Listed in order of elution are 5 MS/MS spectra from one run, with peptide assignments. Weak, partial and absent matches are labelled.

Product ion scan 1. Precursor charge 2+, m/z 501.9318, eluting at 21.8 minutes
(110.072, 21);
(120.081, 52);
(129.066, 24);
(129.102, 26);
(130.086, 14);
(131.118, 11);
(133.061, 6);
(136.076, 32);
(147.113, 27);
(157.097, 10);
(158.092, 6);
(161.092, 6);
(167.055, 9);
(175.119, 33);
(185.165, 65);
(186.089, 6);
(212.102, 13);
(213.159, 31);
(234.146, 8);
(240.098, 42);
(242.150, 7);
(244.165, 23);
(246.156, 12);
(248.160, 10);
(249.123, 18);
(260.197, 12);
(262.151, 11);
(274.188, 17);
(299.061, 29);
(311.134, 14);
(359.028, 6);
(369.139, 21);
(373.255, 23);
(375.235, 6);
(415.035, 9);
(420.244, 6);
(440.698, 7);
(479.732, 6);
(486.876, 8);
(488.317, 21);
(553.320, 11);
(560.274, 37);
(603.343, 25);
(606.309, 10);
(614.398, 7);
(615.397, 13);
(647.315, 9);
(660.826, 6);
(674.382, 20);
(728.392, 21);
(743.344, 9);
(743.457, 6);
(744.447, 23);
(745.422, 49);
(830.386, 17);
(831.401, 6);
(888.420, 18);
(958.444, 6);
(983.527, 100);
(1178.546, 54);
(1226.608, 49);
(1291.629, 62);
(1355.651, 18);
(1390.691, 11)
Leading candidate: unidentified

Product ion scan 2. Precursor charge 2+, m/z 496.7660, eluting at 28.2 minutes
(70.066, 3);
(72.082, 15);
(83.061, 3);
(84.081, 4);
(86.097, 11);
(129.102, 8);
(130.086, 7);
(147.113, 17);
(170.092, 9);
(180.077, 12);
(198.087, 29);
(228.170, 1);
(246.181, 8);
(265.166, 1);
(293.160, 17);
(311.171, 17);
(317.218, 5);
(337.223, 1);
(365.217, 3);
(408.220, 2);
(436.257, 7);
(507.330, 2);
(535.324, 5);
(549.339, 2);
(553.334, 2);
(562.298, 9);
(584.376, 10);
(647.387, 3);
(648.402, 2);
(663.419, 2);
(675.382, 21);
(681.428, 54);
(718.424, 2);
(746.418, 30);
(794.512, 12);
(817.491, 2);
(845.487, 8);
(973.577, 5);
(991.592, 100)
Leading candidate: no peptide assigned

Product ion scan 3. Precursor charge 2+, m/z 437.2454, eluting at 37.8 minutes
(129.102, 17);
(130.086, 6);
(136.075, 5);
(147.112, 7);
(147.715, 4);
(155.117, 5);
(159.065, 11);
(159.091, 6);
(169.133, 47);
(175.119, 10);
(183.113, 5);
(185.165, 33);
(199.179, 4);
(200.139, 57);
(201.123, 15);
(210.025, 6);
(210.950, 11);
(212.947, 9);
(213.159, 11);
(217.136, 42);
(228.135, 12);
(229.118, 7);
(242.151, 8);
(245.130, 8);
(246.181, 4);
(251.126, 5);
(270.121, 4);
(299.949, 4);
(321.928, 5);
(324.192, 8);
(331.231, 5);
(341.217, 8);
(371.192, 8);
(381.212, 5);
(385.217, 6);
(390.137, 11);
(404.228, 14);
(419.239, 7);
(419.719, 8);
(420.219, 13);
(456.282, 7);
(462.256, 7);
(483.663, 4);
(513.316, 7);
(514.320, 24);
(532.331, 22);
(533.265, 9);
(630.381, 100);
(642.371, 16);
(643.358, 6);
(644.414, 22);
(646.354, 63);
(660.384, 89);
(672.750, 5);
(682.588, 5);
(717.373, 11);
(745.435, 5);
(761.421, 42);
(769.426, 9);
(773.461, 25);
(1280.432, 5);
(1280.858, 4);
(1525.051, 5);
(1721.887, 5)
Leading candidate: NILEWAK
P(correct): 60%
Other contenders: nothing close
Ions assigned:
| m/z | ion |
|---|---|
| 129.102 | y1-H2O |
| 130.086 | y1-NH3 |
| 147.112 | y1 |
| 159.091 | imm(W) |
| 200.139 | a2 |
| 201.123 | y2-NH3 |
| 228.135 | b2 |
| 324.192 | b3-NH3 |
| 341.217 | b3 |
| 404.228 | y3 |
| 533.265 | y4 |
| 646.354 | y5 |

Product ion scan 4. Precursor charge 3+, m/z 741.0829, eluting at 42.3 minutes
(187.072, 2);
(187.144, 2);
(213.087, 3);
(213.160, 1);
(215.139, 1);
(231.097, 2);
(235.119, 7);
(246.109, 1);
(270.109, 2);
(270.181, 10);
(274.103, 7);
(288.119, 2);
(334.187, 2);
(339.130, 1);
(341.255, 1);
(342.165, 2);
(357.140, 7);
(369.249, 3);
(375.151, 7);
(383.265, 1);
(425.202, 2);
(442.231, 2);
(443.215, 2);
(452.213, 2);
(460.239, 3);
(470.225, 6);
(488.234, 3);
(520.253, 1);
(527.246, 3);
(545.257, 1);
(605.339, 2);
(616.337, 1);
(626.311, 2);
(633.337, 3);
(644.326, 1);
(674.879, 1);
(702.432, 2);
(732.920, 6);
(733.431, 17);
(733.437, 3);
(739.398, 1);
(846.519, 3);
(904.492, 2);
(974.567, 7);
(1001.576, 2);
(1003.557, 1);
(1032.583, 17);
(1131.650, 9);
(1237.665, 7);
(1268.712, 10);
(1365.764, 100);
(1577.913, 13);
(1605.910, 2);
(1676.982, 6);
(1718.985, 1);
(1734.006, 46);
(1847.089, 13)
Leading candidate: SGETLGVLVPHVGEIPVAYRK
P(correct): 99%
Other contenders: nothing close
Matched intensity: 87%
Bonds covered: 12 of 20
Ions assigned:
| m/z | ion |
|---|---|
| 187.072 | internal GE |
| 187.144 | internal TL-CO |
| 213.087 | internal ET-H2O |
| 213.160 | internal VL |
| 215.139 | internal TL |
| 231.097 | internal ET |
| 235.119 | internal PH |
| 246.109 | a3 |
| 270.109 | internal GET-H2O |
| 270.181 | internal LGV |
| 274.103 | b3 |
| 288.119 | internal GET |
| 334.187 | internal VPH |
| 357.140 | b4-H2O |
| 369.249 | internal GVLV |
| 375.151 | b4 |
| 383.265 | internal LGVL |
| 460.239 | a5 |
| 470.225 | b5-H2O |
| 488.234 | b5 |
| 520.253 | internal PHVGE |
| 527.246 | b6-H2O |
| 545.257 | b6 |
| 626.311 | b7-H2O |
| 633.337 | internal PHVGEI |
| 644.326 | b7 |
| 674.879 | y12-NH3++ |
| 732.920 | y13++ |
| 733.437 | y6 |
| 739.398 | b8-H2O |
| 846.519 | y7 |
| 974.567 | y18++ |
| 1032.583 | y9 |
| 1131.650 | y10 |
| 1268.712 | y11 |
| 1365.764 | y12 |
| 1577.913 | y14 |
| 1676.982 | y15 |
| 1734.006 | y16 |
| 1847.089 | y17 |

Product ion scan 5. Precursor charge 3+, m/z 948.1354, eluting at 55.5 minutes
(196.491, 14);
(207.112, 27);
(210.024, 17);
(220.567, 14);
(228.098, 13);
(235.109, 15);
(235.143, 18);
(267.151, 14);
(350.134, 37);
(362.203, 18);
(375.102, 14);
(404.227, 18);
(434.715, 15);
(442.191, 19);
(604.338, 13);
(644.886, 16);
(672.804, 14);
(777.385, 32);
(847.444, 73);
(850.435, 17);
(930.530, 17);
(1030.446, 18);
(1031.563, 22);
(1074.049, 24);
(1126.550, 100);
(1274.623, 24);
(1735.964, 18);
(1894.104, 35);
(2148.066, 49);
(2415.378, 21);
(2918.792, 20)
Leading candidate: no peptide assigned

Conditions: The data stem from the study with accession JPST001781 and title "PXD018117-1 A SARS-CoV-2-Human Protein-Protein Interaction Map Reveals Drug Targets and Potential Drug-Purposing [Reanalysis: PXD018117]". Proteolysis: trypsin. Which instrument? Q Exactive Plus.